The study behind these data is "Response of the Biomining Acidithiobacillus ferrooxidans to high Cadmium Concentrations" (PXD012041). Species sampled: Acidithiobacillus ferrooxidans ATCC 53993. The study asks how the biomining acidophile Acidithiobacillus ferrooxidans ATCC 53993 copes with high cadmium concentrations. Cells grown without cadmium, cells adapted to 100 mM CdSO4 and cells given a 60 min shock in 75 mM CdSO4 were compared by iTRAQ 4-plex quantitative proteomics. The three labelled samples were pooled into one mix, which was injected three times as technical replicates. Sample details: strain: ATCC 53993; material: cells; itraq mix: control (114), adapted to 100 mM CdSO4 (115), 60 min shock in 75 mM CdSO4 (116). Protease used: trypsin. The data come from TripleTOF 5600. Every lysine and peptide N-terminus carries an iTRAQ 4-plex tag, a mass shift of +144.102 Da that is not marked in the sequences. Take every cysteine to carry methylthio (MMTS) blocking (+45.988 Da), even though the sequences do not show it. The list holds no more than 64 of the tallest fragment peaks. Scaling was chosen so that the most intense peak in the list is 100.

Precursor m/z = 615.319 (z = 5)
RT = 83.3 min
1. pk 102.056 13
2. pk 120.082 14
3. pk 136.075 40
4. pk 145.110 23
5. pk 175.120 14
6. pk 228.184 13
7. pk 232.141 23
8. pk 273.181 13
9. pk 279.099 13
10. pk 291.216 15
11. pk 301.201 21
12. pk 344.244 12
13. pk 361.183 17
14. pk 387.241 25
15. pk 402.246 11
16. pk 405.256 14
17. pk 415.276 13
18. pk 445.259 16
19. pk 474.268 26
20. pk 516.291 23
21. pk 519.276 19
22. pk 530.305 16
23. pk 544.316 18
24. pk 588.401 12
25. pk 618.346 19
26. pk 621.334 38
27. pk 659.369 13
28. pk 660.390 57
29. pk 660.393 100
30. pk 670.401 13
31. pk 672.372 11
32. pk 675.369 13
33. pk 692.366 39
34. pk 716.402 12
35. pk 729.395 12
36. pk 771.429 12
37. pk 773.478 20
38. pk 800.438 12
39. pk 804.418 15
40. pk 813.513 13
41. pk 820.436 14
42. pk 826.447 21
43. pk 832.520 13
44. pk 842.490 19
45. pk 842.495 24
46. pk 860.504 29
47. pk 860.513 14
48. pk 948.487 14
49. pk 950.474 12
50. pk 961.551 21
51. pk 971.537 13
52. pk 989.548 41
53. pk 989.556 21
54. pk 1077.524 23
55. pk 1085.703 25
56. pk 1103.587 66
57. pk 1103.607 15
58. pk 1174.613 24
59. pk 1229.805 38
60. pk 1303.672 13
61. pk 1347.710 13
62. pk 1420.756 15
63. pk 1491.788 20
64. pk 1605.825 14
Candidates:
  AKGDLSENAEYDAAKEQQAFIEGR (99%)
Mods: only the fixed ones
Molecular formula: C124[13C]9H210N35[15N]3O45
Calculated monoisotopic mass: 3071.5525 Da
Explained intensity: 62%
Protein: Transcription elongation factor GreA (greA, A0A2W1KSU9)
Position in protein: 39-62
Taxon: Acidithiobacillus ferrooxidans
Order not fixed by the main ion series: A1-G3, Y11-D12
What each peak is: imm(E) 102.056, imm(F) 120.082, imm(Y) 136.075, intact tag 145.110, y1 175.120, y2 232.141, b3++ 273.181, internal YD 279.099, internal AK 344.244, y3 361.183, b5++ 387.241, internal KE 402.246, internal AAK 415.276, y4 474.268, internal KEQ 530.305, internal AAKE 544.316, y5 621.334, b4 660.393, y10++ 675.369, y6 692.366, b5 773.478, y7 820.436, b6-H2O 842.495, b6 860.504, y8 948.487, a7 961.551, b7-H2O 971.537, b7 989.548, y9 1077.524, b8 1103.587, b9 1174.613, b10 1303.672, b21-H2O++ 1347.710, y11 1420.756, y12 1491.788